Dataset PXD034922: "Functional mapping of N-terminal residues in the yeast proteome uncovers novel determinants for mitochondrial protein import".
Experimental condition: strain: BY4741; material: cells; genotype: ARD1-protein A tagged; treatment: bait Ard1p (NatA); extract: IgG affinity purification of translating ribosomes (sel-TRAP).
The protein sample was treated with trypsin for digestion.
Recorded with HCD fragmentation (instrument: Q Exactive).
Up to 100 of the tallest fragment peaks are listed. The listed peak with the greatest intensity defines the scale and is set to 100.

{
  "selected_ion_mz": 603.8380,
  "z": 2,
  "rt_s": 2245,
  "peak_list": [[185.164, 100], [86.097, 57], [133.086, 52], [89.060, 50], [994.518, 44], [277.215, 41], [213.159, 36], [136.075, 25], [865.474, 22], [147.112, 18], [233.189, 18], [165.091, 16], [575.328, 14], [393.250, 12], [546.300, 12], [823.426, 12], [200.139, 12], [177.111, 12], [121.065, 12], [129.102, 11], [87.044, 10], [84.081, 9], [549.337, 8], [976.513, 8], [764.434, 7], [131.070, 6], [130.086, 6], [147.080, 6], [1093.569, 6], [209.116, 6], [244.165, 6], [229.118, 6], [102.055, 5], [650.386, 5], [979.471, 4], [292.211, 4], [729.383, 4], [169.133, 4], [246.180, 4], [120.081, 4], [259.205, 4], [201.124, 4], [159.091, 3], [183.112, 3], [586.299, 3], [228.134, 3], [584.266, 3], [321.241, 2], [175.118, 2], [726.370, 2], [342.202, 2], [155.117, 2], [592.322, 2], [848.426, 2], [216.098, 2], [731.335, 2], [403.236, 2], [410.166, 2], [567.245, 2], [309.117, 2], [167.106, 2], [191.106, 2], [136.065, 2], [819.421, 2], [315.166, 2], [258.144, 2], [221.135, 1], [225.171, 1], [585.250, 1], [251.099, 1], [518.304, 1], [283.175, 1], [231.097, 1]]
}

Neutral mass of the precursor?
Result 1205.661 Da; calc: (m/z − 1.00728) × 2.

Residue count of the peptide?
Peptide length = 11 residues.

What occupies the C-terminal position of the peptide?
Lysine, written K.

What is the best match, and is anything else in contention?
LVETNTGVFVK
Probability correct: 0.99
Competing matches: none

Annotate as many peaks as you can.
185.164 a2; 86.097 imm. L/I; 994.518 y9; 213.159 b2; 865.474 y8; 147.112 y1; 393.250 y3; 129.102 y1-H2O; 84.081 imm. K-NH3; 549.337 y5; 976.513 y9-H2O; 764.434 y7; 130.086 y1-NH3; 229.118 VE internal; 102.055 imm. E; 650.386 y6; 246.180 y2; 120.081 imm. F; 201.124 VE-CO internal; 342.202 b3; 216.098 TN internal; 403.236 GVFV internal; 258.144 TGV internal; 231.097 ET internal

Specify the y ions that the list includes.
y1, y2, y3, y5, y6, y7, y8 and y9.

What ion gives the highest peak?
The peak at m/z 185.164 comes from a2, that is, the first 2 residues (LV), charge 1+, minus CO.